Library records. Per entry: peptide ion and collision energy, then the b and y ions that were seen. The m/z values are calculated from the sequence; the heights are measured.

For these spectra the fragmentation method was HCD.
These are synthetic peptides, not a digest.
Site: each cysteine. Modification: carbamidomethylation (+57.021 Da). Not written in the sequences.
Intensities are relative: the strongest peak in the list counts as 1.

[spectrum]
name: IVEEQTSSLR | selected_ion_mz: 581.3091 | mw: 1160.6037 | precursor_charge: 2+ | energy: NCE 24
mz 175.119 intens 0.050 "y_1" / mz 213.160 intens 0.470 "b_2" /
mz 288.203 intens 0.040 "y_2" / mz 342.202 intens 0.100 "b_3" /
mz 375.235 intens 0.080 "y_3" / mz 462.267 intens 0.120 "y_4" /
mz 471.245 intens 0.050 "b_4" / mz 475.233 intens 0.120 "y_8++" /
mz 524.767 intens 0.100 "y_9++" / mz 563.315 intens 0.190 "y_5" /
mz 599.304 intens 0.050 "b_5" / mz 691.373 intens 0.160 "y_6" /
mz 700.351 intens 0.020 "b_6" / mz 820.416 intens 0.270 "y_7" /
mz 949.458 intens 1.000 "y_8" / mz 1048.527 intens 0.120 "y_9"

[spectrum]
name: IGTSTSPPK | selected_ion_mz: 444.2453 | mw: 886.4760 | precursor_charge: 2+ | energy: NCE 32
mz 147.113 intens 0.050 "y_1" / mz 171.113 intens 0.230 "b_2" /
mz 244.166 intens 0.160 "y_2" / mz 272.160 intens 0.040 "b_3" /
mz 341.218 intens 1.000 "y_3" / mz 359.193 intens 0.020 "b_4" /
mz 428.250 intens 0.160 "y_4" / mz 529.298 intens 0.110 "y_5" /
mz 616.330 intens 0.230 "y_6" / mz 717.378 intens 0.250 "y_7" /
mz 774.399 intens 0.830 "y_8"

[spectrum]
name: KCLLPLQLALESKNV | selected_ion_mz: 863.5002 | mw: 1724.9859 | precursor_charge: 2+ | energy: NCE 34
mz 118.086 intens 0.033 "y_1" / mz 232.129 intens 0.233 "y_2" /
mz 289.133 intens 0.383 "b_2" / mz 360.224 intens 0.317 "y_3" /
mz 402.217 intens 0.517 "b_3" / mz 427.252 intens 0.200 "b_7++" /
mz 447.256 intens 0.333 "y_4" / mz 483.794 intens 0.133 "b_8++" /
mz 515.301 intens 1.000 "b_4" / mz 519.312 intens 0.083 "b_9++" /
mz 576.299 intens 0.150 "y_5" / mz 612.354 intens 0.067 "b_5" /
mz 689.383 intens 0.183 "y_6" / mz 725.438 intens 0.133 "b_6" /
mz 760.420 intens 0.183 "y_7" / mz 799.453 intens 0.033 "y_14++" /
mz 804.961 intens 0.100 "b_14++" / mz 853.496 intens 0.267 "b_7" /
mz 873.504 intens 0.117 "y_8" / mz 966.581 intens 0.167 "b_8" /
mz 1001.563 intens 0.050 "y_9" / mz 1037.618 intens 0.283 "b_9" /
mz 1114.647 intens 0.033 "y_10" / mz 1150.702 intens 0.150 "b_10" /
mz 1211.699 intens 0.600 "y_11" / mz 1279.744 intens 0.117 "b_11" /
mz 1324.783 intens 0.067 "y_12" / mz 1366.776 intens 0.050 "b_12" /
mz 1437.868 intens 0.033 "y_13"

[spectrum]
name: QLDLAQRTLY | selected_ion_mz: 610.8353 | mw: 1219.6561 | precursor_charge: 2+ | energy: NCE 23
mz 182.081 intens 0.940 "y_1" / mz 242.150 intens 0.450 "b_2" /
mz 295.165 intens 0.300 "y_2" / mz 357.177 intens 0.230 "b_3" /
mz 376.208 intens 0.020 "y_6++" / mz 396.213 intens 0.070 "y_3" /
mz 413.233 intens 0.040 "b_7++" / mz 432.751 intens 0.060 "y_7++" /
mz 463.756 intens 0.440 "b_8++" / mz 470.261 intens 0.150 "b_4" /
mz 490.264 intens 0.050 "y_8++" / mz 520.298 intens 0.810 "b_9++" /
mz 541.298 intens 0.130 "b_5" / mz 546.806 intens 0.030 "y_9++" /
mz 552.314 intens 0.400 "y_4" / mz 669.357 intens 0.060 "b_6" /
mz 680.373 intens 0.710 "y_5" / mz 751.410 intens 0.980 "y_6" /
mz 825.458 intens 0.080 "b_7" / mz 864.494 intens 0.260 "y_7" /
mz 926.505 intens 0.180 "b_8" / mz 979.521 intens 1.000 "y_8" /
mz 1092.605 intens 0.060 "y_9"

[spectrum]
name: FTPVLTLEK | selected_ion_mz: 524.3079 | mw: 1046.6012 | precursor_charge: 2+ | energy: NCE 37
mz 147.113 intens 0.210 "y_1" / mz 249.123 intens 0.230 "b_2" /
mz 276.155 intens 0.280 "y_2" / mz 389.239 intens 0.250 "y_3" /
mz 400.250 intens 0.570 "y_7++" / mz 490.287 intens 0.470 "y_4" /
mz 603.371 intens 1.000 "y_5" / mz 702.440 intens 0.570 "y_6" /
mz 799.492 intens 0.830 "y_7" / mz 900.540 intens 0.010 "y_8"

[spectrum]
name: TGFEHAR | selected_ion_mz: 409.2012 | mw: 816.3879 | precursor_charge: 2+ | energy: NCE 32
mz 159.076 intens 0.340 "b_2" / mz 175.119 intens 0.370 "y_1" /
mz 246.156 intens 0.300 "y_2" / mz 256.632 intens 0.100 "y_4++" /
mz 306.145 intens 0.070 "b_3" / mz 330.167 intens 0.440 "y_5++" /
mz 358.677 intens 0.550 "y_6++" / mz 383.215 intens 0.890 "y_3" /
mz 512.258 intens 1.000 "y_4" / mz 659.326 intens 0.640 "y_5" /
mz 716.347 intens 0.570 "y_6"

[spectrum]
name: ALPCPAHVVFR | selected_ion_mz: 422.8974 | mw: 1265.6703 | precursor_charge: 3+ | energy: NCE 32
mz 175.119 intens 0.140 "y_1" / mz 185.128 intens 0.160 "b_2" /
mz 322.187 intens 0.100 "y_2" / mz 329.195 intens 0.290 "y_5++" /
mz 364.714 intens 0.090 "y_6++" / mz 413.240 intens 0.340 "y_7++" /
mz 421.256 intens 0.330 "y_3" / mz 493.255 intens 0.290 "y_8++" /
mz 520.324 intens 0.360 "y_4" / mz 541.782 intens 0.050 "y_9++" /
mz 657.383 intens 0.210 "y_5" / mz 728.420 intens 0.150 "y_6" /
mz 825.473 intens 1.000 "y_7" / mz 985.504 intens 0.060 "y_8"

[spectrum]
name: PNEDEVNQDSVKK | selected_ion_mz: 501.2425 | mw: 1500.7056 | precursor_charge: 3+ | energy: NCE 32
mz 147.113 intens 0.240 "y_1" / mz 212.103 intens 0.300 "b_2" /
mz 231.158 intens 0.060 "y_4++" / mz 275.208 intens 0.200 "y_2" /
mz 341.146 intens 0.230 "b_3" / mz 374.276 intens 0.040 "y_3" /
mz 409.722 intens 0.100 "y_7++" / mz 456.173 intens 0.440 "b_4" /
mz 459.256 intens 0.070 "y_8++" / mz 461.308 intens 0.280 "y_4" /
mz 576.335 intens 0.400 "y_5" / mz 581.291 intens 0.070 "y_10++" /
mz 585.215 intens 1.000 "b_5" / mz 645.812 intens 0.080 "y_11++" /
mz 684.284 intens 0.250 "b_6" / mz 702.834 intens 0.130 "y_12++" /
mz 704.394 intens 0.240 "y_6" / mz 798.326 intens 0.040 "b_7" /
mz 818.437 intens 0.350 "y_7" / mz 917.505 intens 0.040 "y_8" /
mz 1161.575 intens 0.040 "y_10"

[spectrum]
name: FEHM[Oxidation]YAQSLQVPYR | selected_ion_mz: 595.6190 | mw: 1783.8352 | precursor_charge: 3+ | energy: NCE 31
mz 175.119 intens 0.320 "y_1" / mz 218.121 intens 0.140 "y_3++" /
mz 267.655 intens 0.020 "y_4++" / mz 277.118 intens 0.070 "b_2" /
mz 338.182 intens 0.050 "y_2" / mz 362.642 intens 0.040 "b_5++" /
mz 398.160 intens 0.060 "b_6++" / mz 414.177 intens 0.070 "b_3" /
mz 435.235 intens 0.830 "y_3" / mz 462.189 intens 0.060 "b_7++" /
mz 505.705 intens 0.100 "b_8++" / mz 534.303 intens 0.570 "y_4" /
mz 561.213 intens 0.080 "b_4" / mz 562.247 intens 0.040 "b_9++" /
mz 662.362 intens 1.000 "y_5" / mz 724.276 intens 0.130 "b_5" /
mz 775.446 intens 0.180 "y_6" / mz 795.313 intens 0.220 "b_6" /
mz 862.478 intens 0.340 "y_7" / mz 923.372 intens 0.110 "b_7" /
mz 990.537 intens 0.070 "y_8" / mz 1010.404 intens 0.150 "b_8" /
mz 1123.488 intens 0.040 "b_9" / mz 1251.546 intens 0.030 "b_10"